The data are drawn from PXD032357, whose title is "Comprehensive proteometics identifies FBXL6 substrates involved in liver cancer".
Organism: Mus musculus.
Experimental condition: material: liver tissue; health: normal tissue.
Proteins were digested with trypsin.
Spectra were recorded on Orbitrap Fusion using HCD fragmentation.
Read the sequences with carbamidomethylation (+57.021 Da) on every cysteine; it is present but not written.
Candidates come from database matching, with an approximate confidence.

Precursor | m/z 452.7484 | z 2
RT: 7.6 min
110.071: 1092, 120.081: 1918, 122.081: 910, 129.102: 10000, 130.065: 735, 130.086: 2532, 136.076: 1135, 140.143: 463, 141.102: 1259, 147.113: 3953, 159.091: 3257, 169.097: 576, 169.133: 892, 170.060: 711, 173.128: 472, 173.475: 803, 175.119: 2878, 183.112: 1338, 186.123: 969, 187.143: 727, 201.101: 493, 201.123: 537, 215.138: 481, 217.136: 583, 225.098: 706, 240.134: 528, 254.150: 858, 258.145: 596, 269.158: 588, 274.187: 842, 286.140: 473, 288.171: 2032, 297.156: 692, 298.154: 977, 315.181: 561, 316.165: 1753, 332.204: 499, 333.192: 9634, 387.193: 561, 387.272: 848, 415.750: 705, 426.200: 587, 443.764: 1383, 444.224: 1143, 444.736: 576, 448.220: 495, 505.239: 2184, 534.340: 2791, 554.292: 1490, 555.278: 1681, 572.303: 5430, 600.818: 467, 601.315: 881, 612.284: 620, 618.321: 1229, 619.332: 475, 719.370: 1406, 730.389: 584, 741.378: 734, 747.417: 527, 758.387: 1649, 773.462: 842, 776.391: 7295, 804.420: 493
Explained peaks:
147.113  y1
333.192  y2
448.220  y3
505.239  y4
618.321  y5
719.370  y6
776.391  y7
186.123  b2
572.303  b6
758.387  b7
129.102  y1-H2O
130.086  y1-NH3
315.181  y2-H2O
316.165  y2-NH3
169.097  b2-NH3
269.158  b3-H2O
554.292  b6-H2O
555.278  b6-NH3
730.389  a7
187.143  internal TI-CO
215.138  internal TI
286.140  internal IGD
159.091  imm W
Top hit: KGTIGDWK (high, 99%)
Modifications: none | Calculated mass: 903.4814 Da | Precursor mass error: +0.9 ppm | Intensity explained: 61% | Bond coverage: 7 of 7